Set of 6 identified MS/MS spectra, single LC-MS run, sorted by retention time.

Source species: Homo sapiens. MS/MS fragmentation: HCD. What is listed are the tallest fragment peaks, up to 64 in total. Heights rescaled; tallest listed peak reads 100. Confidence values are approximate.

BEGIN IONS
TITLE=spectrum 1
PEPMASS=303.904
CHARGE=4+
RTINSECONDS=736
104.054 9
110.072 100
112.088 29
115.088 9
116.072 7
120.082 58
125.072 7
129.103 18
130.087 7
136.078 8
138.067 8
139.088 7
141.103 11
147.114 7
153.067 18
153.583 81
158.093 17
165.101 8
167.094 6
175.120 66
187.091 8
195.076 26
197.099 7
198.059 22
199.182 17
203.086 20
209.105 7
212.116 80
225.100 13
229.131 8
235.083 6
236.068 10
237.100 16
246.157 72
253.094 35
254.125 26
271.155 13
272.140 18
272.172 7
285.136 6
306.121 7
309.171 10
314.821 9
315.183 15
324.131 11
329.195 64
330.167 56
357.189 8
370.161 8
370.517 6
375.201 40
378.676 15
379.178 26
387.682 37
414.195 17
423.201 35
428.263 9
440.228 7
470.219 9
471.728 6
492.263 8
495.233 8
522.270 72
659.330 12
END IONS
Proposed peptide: NRPADHFEAR
Estimated confidence: confident, 99%
Monoisotopic mass: 1211.5796 Da
Backbone bonds with an ion: 8 of 9
Observed mass: 1211.587 Da
Fragment assignments: [(175.120, "y1"), (246.157, "y2"), (375.201, "y3"), (522.270, "y4"), (659.330, "y5"), (330.167, "y5²⁺"), (387.682, "y6²⁺"), (423.201, "y7²⁺"), (471.728, "y8²⁺"), (314.821, "y8³⁺"), (271.155, "b2"), (136.078, "b2²⁺"), (158.093, "y1-NH3"), (229.131, "y2-NH3"), (357.189, "y3-H2O"), (378.676, "y6-H2O²⁺"), (414.195, "y7-H2O²⁺"), (254.125, "b2-NH3"), (225.100, "internal DH-CO"), (253.094, "internal DH"), (285.136, "internal HF"), (324.131, "internal ADH"), (440.228, "internal RPAD"), (110.072, "H immonium"), (112.088, "R-NH3 immonium"), (120.082, "F immonium")]

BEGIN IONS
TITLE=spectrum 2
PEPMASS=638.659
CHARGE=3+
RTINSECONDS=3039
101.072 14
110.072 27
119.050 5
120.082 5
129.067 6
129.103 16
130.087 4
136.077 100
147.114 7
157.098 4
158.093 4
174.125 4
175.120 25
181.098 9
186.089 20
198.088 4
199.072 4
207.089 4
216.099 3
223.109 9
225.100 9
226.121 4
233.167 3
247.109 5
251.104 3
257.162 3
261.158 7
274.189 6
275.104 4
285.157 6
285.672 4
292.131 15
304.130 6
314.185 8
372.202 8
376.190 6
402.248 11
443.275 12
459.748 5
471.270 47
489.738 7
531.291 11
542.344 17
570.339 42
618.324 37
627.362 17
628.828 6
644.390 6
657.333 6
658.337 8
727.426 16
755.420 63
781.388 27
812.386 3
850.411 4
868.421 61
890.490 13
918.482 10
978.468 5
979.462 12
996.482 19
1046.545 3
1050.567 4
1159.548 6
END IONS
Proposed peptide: RGSAVVGQYQSYSEQVR
Estimated confidence: confident, 99%
Monoisotopic mass: 1912.9391 Da
Backbone bonds with an ion: 13 of 16
Observed mass: 1912.955 Da
Fragment assignments: [(175.120, "y1"), (274.189, "y2"), (402.248, "y3"), (531.291, "y4"), (618.324, "y5"), (781.388, "y6"), (868.421, "y7"), (996.482, "y8"), (1159.548, "y9"), (372.202, "b4"), (471.270, "b5"), (570.339, "b6"), (285.672, "b6²⁺"), (627.362, "b7"), (314.185, "b7²⁺"), (755.420, "b8"), (918.482, "b9"), (459.748, "b9²⁺"), (1046.545, "b10"), (158.093, "y1-NH3"), (257.162, "y2-NH3"), (850.411, "y7-H2O"), (978.468, "y8-H2O"), (979.462, "y8-NH3"), (489.738, "y8-H2O²⁺"), (812.386, "b15-NH3²⁺"), (443.275, "a5"), (542.344, "a6"), (727.426, "a8"), (890.490, "a9"), (129.103, "internal VG-CO"), (157.098, "internal VG"), (186.089, "internal GQ"), (198.088, "internal QS-H2O"), (216.099, "internal QS"), (223.109, "internal SY-CO"), (251.104, "internal SY"), (285.157, "internal VGQ"), (292.131, "internal QY"), (101.072, "Q immonium"), (136.077, "Y immonium")]

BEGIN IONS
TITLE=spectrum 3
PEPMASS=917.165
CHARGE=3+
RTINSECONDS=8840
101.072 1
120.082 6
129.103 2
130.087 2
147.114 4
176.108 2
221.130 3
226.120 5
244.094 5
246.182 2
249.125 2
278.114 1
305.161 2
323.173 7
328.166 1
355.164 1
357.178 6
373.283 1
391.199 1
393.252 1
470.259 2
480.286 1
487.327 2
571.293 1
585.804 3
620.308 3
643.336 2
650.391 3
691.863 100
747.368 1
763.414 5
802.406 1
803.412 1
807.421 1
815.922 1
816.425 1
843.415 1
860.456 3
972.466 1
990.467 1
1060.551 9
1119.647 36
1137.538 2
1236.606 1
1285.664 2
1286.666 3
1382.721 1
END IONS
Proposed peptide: [Acetyl]-FAKPPLGPLRFTPPQPAEPWSFVK
Estimated confidence: fairly confident, 90%
Monoisotopic mass: 2748.4792 Da
Backbone bonds with an ion: 9 of 23
Observed mass: 2748.473 Da
Fragment assignments: [(147.114, "y1"), (246.182, "y2"), (393.252, "y3"), (480.286, "y4"), (763.414, "y6"), (1060.551, "y9"), (1285.664, "y11"), (643.336, "y11²⁺"), (1382.721, "y12"), (691.863, "y12²⁺"), (815.922, "y14²⁺"), (129.103, "y1-H2O"), (130.087, "y1-NH3"), (585.804, "y10-H2O²⁺"), (221.130, "internal FT-CO"), (226.120, "internal PQ"), (249.125, "internal FT"), (323.173, "internal PPQ"), (620.308, "internal PPQPAE"), (101.072, "Q immonium"), (120.082, "F immonium"), (816.425, "y14²⁺+i"), (1286.666, "y11+i")]

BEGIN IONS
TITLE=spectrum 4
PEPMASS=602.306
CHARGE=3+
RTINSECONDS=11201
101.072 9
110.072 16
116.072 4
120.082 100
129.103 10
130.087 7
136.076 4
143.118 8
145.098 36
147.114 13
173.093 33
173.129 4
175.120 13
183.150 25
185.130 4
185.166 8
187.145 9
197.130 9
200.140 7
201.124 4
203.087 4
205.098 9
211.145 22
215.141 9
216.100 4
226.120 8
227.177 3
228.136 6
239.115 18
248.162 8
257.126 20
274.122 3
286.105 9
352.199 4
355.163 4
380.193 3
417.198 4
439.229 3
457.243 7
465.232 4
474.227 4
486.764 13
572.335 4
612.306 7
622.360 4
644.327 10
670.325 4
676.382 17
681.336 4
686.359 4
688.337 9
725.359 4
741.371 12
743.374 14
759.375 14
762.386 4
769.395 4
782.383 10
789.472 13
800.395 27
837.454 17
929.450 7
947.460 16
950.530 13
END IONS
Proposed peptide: TAIEAMAAVFGGTQSLHT
Estimated confidence: confident, 99%
Monoisotopic mass: 1803.8825 Da
Backbone bonds with an ion: 8 of 17
Observed mass: 1803.896 Da
Fragment assignments: [(257.126, "y2"), (457.243, "y4"), (743.374, "y7"), (800.395, "y8"), (947.460, "y9"), (173.093, "b2"), (688.337, "b7"), (759.375, "b8"), (239.115, "y2-H2O"), (352.199, "y3-H2O"), (439.229, "y4-H2O"), (725.359, "y7-H2O"), (782.383, "y8-H2O"), (929.450, "y9-H2O"), (465.232, "y9-H2O²⁺"), (670.325, "b7-H2O"), (741.371, "b8-H2O"), (145.098, "a2"), (173.129, "internal SL-CO"), (185.130, "internal AI"), (201.124, "internal SL"), (203.087, "internal AM"), (205.098, "internal FG"), (216.100, "internal QS"), (274.122, "internal AMA"), (101.072, "Q immonium"), (110.072, "H immonium"), (120.082, "F immonium")]

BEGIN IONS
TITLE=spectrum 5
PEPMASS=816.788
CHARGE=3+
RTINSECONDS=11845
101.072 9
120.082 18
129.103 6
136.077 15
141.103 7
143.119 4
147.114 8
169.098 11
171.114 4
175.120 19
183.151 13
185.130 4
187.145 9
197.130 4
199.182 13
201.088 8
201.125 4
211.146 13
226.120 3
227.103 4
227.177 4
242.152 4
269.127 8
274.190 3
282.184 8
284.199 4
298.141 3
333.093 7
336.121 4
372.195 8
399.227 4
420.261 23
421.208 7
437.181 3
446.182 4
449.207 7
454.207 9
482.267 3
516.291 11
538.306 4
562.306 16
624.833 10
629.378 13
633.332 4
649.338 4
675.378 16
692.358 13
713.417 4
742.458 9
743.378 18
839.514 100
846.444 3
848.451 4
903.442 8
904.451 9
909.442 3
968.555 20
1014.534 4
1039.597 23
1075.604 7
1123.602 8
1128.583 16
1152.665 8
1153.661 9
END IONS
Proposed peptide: YDGILIAGGPGNPALAEPLIQNVR
Estimated confidence: confident, 99%
Monoisotopic mass: 2447.3173 Da
Backbone bonds with an ion: 14 of 23
Observed mass: 2447.342 Da
Fragment assignments: [(175.120, "y1"), (274.190, "y2"), (516.291, "y4"), (629.378, "y5"), (742.458, "y6"), (839.514, "y7"), (420.261, "y7²⁺"), (968.555, "y8"), (1039.597, "y9"), (1152.665, "y10"), (336.121, "b3"), (449.207, "b4"), (675.378, "b6"), (1014.534, "b11"), (1128.583, "b12"), (421.208, "a4"), (141.103, "internal PA-CO"), (143.119, "internal GI-CO"), (169.098, "internal PA"), (171.114, "internal GI"), (183.151, "internal PL-CO"), (185.130, "internal IA"), (199.182, "internal IL-CO"), (201.088, "internal AE"), (211.146, "internal PL"), (227.103, "internal EP"), (227.177, "internal IL"), (242.152, "internal IQ"), (269.127, "internal PGN"), (282.184, "internal PAL"), (284.199, "internal GIL"), (298.141, "internal AEP"), (399.227, "internal DGIL"), (482.267, "internal PALAE"), (101.072, "Q immonium"), (136.077, "Y immonium"), (1153.661, "y10+i")]

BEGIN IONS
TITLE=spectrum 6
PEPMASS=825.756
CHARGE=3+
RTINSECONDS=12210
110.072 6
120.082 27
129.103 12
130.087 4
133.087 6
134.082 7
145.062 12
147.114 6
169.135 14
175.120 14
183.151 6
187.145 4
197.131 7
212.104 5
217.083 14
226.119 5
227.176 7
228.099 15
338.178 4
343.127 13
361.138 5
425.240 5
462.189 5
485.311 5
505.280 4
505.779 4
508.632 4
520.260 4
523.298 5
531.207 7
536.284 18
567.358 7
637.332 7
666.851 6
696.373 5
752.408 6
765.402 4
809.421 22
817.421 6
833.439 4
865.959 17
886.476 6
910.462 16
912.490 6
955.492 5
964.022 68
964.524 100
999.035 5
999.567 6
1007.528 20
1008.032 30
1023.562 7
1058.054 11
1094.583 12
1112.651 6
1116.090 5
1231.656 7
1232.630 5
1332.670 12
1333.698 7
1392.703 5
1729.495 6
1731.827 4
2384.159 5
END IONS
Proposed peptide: GSTDTSPVIDAVTHALTATTPYTR
Estimated confidence: confident, 99%
Monoisotopic mass: 2474.2289 Da
Backbone bonds with an ion: 14 of 23
Observed mass: 2474.246 Da
Fragment assignments: [(175.120, "y1"), (536.284, "y4"), (637.332, "y5"), (809.421, "y7"), (910.462, "y8"), (1023.562, "y9"), (1094.583, "y10"), (1231.656, "y11"), (1332.670, "y12"), (666.851, "y12²⁺"), (865.959, "y16²⁺"), (964.022, "y18²⁺"), (1007.528, "y19²⁺"), (1058.054, "y20²⁺"), (145.062, "b2"), (361.138, "b4"), (462.189, "b5"), (955.492, "y18-NH3²⁺"), (999.035, "y19-NH3²⁺"), (228.099, "b3-H2O"), (343.127, "b4-H2O"), (531.207, "b6-H2O"), (169.135, "internal PV-CO"), (197.131, "internal PV"), (217.083, "internal TD"), (425.240, "internal PVID"), (110.072, "H immonium"), (964.524, "y18²⁺+i"), (1008.032, "y19²⁺+i")]